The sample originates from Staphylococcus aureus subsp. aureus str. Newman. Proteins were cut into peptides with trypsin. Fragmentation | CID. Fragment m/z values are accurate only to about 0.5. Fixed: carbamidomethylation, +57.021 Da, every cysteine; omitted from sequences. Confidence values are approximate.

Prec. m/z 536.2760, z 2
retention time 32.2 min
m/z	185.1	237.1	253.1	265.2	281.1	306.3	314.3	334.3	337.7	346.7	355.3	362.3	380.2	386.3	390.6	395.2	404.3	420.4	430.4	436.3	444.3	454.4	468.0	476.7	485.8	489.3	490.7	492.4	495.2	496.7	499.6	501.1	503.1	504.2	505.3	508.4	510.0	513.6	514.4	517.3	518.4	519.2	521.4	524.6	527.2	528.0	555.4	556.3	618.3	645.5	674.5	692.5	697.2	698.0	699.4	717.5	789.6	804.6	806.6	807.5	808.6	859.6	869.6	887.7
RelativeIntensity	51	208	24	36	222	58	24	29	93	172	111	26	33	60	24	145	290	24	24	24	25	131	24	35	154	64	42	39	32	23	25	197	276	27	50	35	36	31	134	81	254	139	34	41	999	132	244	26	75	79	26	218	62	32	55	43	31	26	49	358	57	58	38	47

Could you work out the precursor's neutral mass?
1070.537 Da; that is (m/z − 1.00728) times 2.

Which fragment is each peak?
185.1: y1, 355.3: y3, 454.4: y4, 555.4: y5, 692.5: y6, 807.5: y7, 404.3: y7(2+), 485.8: y8(2+), 265.2: b2, 380.2: b3, 517.3: b4, 618.3: b5, 717.5: b6, 674.5: y6-H2O, 337.7: y6-H2O(2+), 789.6: y7-H2O, 362.3: b3-H2O, 699.4: b6-H2O, 869.6: b8-H2O, 237.1: a2, 489.3: a4, 527.2: p-H2O(2+), 556.3: y5 13C, 808.6: y7 13C

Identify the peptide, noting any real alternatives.
  TYDHTVGIR[Label:13C(6)15N(4)] (high)